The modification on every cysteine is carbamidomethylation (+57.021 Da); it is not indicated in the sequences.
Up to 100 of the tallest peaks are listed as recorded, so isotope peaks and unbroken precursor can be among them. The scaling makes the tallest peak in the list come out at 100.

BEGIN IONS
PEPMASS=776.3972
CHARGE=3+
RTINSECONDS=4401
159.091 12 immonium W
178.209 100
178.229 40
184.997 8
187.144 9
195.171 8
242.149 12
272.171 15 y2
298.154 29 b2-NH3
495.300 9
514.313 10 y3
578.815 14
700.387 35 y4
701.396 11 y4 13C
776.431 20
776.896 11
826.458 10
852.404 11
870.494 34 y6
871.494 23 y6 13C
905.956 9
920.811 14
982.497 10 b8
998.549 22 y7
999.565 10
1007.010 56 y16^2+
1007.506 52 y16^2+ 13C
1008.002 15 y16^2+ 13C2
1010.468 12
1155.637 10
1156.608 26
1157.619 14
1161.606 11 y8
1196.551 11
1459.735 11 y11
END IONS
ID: WKPPMIDNPSYQGIWK(+114.04)PR (0.99)
Elemental formula: C108H159N29O27S
Calculated mass: 2326.1681 Da
Cleavages seen: 9 of 17
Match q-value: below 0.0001
Source protein: Calnexin (CANX, P27824)
Protein positions: 383-400
Residues whose order the peaks leave open: W1-K2, P3-D7, P9-S10, G13-I14, P17-R18

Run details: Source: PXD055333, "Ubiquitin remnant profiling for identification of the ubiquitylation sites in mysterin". The sample analysed here came from Homo sapiens. Conditions of this sample: strain: HEK293T; material: cells; genotype: mysterin ATPase mutant (K2426A/K2775A) overexpression; extract: K-ε-GG ubiquitin remnant peptide enrichment. The proteins underwent trypsin digestion. Fragment spectra were generated by HCD and measured on Orbitrap Fusion Lumos.